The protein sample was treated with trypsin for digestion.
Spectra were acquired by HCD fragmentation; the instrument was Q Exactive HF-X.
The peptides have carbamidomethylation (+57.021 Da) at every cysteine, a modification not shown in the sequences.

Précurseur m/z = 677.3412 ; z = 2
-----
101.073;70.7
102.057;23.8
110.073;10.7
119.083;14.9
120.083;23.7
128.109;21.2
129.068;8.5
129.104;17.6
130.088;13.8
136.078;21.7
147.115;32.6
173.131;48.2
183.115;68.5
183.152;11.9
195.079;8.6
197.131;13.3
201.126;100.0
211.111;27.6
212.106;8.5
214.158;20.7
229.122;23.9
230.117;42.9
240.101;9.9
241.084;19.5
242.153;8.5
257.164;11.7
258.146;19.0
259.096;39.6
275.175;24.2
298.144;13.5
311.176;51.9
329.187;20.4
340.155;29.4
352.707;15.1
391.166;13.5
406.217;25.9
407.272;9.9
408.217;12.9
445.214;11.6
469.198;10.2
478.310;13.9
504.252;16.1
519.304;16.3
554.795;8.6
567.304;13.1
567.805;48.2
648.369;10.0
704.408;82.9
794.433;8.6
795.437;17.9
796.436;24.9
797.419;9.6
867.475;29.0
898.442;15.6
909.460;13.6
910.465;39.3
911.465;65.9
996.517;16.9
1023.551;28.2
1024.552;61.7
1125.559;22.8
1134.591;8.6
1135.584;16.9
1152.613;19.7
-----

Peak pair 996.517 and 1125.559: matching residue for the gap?
The gap equals 129.042 and corresponds to glutamate (E), which has a residue mass of 129.043.

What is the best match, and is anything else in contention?
* EVEEYPEAFLK: 0.99

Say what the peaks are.
a2 at 201.126, y6 at 704.408, y1 at 147.115, b3-18 at 340.155, y7 at 867.475, b2-18 at 211.111, b2 at 229.122, a1 at 102.057, Imm-F at 120.083, y9 at 1125.559, Imm-Y at 136.078, y1-18 at 129.104, y8 at 996.517, y6(2+) at 352.707, y4 at 478.310, y1-17 at 130.088, int(PEA) at 298.144, int(PEAF) at 445.214, b4-18 at 469.198, y3 at 407.272
Likely interfering peptide: VTQIDFQLMQK [z=2] - y2 at 275.175, b3 at 329.187, y3 at 406.217, y4 at 519.304, y6 at 794.433, y7 at 909.460